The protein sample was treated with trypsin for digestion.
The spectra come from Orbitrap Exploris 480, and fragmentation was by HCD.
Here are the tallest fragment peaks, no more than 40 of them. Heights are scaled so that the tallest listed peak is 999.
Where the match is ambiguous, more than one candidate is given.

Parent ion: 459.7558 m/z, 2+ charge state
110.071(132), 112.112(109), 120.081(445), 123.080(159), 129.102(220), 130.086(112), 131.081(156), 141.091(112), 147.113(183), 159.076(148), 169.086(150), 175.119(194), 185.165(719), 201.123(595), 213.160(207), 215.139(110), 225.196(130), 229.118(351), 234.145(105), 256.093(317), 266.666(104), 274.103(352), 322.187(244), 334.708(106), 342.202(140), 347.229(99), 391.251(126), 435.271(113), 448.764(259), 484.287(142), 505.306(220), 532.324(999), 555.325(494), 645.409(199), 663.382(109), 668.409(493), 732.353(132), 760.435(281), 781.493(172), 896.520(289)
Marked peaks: 175.119 = y1 +R; 322.187 = y2 +F; 435.271 = y3 +L; 532.324 = y4 +P; 266.666 = y4^2; 645.409 = y5 +L; 760.435 = y6 +D; 159.076 = b2 +AS; 274.103 = b3 +D; 256.093 = b3-18; 131.081 = a2; 120.081 = immonium F
Peptide candidates: {"ASDLPLFR": "99%"}
Elemental formula: C42H67N11O12 | Error: -0.0 ppm | Order not fixed by the main ion series: A1-S2